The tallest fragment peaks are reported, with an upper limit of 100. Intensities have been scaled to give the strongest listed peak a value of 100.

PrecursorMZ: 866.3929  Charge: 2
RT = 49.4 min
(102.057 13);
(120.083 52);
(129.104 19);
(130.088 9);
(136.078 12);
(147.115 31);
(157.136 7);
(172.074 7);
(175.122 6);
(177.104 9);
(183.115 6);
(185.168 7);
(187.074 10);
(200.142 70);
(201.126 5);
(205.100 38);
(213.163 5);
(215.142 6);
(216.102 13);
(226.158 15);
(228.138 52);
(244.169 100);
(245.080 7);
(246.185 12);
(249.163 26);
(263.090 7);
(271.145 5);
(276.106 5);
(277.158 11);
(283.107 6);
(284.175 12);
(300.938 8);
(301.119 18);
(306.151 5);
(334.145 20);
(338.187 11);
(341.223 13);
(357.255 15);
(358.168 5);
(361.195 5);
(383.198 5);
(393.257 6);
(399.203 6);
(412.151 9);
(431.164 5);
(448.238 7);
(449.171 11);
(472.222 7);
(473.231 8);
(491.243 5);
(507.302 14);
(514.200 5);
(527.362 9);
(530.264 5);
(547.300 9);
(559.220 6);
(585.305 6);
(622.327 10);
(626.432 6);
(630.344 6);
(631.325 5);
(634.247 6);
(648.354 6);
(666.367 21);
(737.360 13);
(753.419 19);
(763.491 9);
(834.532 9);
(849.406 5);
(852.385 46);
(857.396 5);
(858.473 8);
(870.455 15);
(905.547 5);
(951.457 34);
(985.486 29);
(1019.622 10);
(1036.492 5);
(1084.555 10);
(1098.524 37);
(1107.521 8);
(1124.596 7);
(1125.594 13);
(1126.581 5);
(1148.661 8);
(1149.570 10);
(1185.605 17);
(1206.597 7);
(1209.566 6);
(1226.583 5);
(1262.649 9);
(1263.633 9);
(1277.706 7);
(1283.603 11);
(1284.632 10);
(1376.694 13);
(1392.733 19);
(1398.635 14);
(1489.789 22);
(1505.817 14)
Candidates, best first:
1. FGEN[+0.9840]GQFVDDDNFVK, probability 99%
Chemical formula: C77H106N18O28
Theoretical neutral mass: 1730.7424 Da
Share of listed intensity explained: 34%
Backbone bonds with an ion: 13 of 14
Order not fixed by the main ion series: F1-G2
Fragment ions: 147.115 is y1+, 246.185 is y2+, 393.257 is y3+, 507.302 is y4+, 622.327 is y5+, 737.360 is y6+, 852.385 is y7+, 951.457 is y8+, 1098.524 is y9+, 1226.583 is y10+, 1283.603 is y11+, 1398.635 is y12+, 205.100 is b2+, 334.145 is b3+, 449.171 is b4+, 634.247 is b6+, 129.104 is y1-H2O+, 130.088 is y1-NH3+, 1209.566 is y10-NH3+, 431.164 is b4-H2O+, 177.104 is a2+, 306.151 is a3+, 857.396 is precursor-H2O++, 301.119 is int(N[+0.9840]GQ), 361.195 is int(NFV), 102.057 is imm(E), 120.083 is imm(F)

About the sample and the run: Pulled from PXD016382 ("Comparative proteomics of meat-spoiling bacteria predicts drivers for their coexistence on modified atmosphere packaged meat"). Sample details: material: bacterial cells; medium: meat simulation medium; time: exponential growth phase. Cleavage enzyme: trypsin. Fragmentation: HCD; instrument: Q Exactive HF-X.